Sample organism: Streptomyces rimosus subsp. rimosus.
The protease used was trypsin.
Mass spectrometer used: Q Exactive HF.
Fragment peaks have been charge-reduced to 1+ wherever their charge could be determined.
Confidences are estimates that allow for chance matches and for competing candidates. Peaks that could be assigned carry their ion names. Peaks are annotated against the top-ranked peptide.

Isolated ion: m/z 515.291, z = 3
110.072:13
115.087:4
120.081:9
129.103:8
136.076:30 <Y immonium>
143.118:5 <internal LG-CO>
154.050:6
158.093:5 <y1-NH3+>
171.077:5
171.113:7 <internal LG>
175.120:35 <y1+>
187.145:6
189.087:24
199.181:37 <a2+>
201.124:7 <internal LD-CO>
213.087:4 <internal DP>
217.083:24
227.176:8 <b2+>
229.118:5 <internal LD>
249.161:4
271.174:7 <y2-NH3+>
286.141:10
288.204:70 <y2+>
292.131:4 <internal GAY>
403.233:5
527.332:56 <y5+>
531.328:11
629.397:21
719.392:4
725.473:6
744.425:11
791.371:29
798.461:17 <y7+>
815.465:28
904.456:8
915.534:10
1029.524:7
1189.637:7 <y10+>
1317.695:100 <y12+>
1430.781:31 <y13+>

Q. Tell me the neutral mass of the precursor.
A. It comes to 1542.851 Da, via (m/z − 1.00728) × 3.

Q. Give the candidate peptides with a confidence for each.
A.
1. LLGAYLDRDPAALR: 99%